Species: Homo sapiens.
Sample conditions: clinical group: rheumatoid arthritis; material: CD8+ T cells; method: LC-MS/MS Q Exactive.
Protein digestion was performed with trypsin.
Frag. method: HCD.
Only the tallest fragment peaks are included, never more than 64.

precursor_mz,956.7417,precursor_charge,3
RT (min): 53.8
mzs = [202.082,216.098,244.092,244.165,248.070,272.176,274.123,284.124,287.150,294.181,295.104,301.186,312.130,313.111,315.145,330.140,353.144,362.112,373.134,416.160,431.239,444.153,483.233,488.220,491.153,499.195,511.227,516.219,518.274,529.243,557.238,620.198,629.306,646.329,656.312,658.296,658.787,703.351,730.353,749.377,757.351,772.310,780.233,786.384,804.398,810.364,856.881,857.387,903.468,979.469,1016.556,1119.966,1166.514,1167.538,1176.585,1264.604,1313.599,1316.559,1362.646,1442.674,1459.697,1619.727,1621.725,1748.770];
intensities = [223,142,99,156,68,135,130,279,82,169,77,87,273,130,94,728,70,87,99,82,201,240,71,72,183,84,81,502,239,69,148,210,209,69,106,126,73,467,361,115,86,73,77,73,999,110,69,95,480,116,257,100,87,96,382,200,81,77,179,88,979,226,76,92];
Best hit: NSQWIC(cam)SNEEC(cam)PGEC(cam)LVTGQSHFK via the M+1 peak (confidence 0.90)
PTMs: carbamidomethylation on C6, carbamidomethylation on C11 and carbamidomethylation on C15
Share of listed intensity explained: 78%
Protein's organism: Homo sapiens
Measured neutral mass: 2867.203 Da (M+1 peak)
Order not shown by the fragments: N1-S2, C6-E9, G13-E14, F23-K24
Peak labels:
b2+	202.082
internal SQ	216.098
internal NE	244.092
internal C(cam)S	248.070
internal IC(cam)	274.123
internal PGE	284.124
internal QW-CO	287.150
y2+	294.181
b3-H2O+	312.130
b3-NH3+	313.111
internal QW	315.145
b3+	330.140
internal C(cam)SN	362.112
internal NEE	373.134
y3+	431.239
internal EC(cam)PG	444.153
internal C(cam)SNE	491.153
b4-NH3+	499.195
b4+	516.219
y4+	518.274
internal PGEC(cam)L	557.238
b5+	629.306
y5+	646.329
y6+	703.351
y13++	730.353
b6-NH3+	772.310
y7-H2O+	786.384
y7+	804.398
y14++	810.364
y8+	903.468
y9+	1016.556
y19++	1119.966
y10+	1176.585
y12+	1362.646
y13-NH3+	1442.674
y13+	1459.697
y14+	1619.727
y15+	1748.770